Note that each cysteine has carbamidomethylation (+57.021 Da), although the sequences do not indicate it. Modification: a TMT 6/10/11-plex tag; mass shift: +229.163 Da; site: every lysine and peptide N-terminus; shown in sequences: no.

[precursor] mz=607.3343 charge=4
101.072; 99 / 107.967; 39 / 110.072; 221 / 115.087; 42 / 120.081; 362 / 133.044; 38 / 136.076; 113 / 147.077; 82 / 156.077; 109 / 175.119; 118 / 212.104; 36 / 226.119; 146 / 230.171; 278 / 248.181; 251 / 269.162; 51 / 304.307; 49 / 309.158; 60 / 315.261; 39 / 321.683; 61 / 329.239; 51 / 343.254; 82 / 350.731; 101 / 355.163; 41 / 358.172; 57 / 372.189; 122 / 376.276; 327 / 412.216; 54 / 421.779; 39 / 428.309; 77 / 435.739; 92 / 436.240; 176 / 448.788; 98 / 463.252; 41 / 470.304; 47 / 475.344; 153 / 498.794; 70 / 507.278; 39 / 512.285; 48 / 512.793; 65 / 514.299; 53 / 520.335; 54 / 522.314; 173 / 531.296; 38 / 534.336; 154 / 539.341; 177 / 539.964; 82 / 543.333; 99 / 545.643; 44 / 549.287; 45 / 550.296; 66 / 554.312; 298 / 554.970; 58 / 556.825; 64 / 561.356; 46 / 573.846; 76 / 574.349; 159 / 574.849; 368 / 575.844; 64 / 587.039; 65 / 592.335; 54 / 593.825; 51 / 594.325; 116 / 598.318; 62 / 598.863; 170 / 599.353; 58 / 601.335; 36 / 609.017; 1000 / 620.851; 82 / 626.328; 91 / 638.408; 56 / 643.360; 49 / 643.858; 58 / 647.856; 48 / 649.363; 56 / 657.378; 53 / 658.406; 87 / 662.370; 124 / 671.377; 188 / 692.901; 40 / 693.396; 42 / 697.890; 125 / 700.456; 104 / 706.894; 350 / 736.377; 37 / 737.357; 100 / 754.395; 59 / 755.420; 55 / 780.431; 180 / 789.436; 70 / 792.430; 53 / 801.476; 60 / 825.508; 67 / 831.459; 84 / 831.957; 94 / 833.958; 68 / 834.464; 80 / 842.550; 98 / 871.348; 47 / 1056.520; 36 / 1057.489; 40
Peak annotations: 156.077 -> y1; 269.162 -> y2; 626.328 -> y5; 754.395 -> y6; 593.825 -> y10²⁺; 448.788 -> b4²⁺; 556.825 -> b6²⁺; 592.335 -> b7²⁺; 620.851 -> b8²⁺; 671.377 -> b9²⁺; 706.894 -> b10²⁺; 780.431 -> b11²⁺; 736.377 -> y6-H2O; 737.357 -> y6-NH3; 662.370 -> b9-H2O²⁺; 697.890 -> b10-H2O²⁺; 358.172 -> int. QTQ; 657.378 -> int. KPDS; 101.072 -> Imm-Q; 110.072 -> Imm-H; 120.081 -> Imm-F; 230.171 -> intact tag
Assignment: PKPDSEAGTAFIQTQQLH
Match confidence: 99%
Mods: only the fixed ones | Elemental formula: C102[13C]8H174N26[15N]2O33 | Calculated mass: 2425.3007 Da | Precursor mass error: +3.0 ppm | Matched intensity: 27% | Bonds covered: 11 of 17 | Residues whose order the peaks leave open: P1-D4, S5-E6, T14-Q16

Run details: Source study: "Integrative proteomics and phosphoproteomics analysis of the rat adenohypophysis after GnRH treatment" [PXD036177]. The material is from Rattus norvegicus. Sample details: material: adenohypophysis; multiplexed conditions: negative control and GnRH (gonadorelin) treated. Digestion was done with trypsin. The spectra come from Q Exactive HF, and fragmentation was by HCD.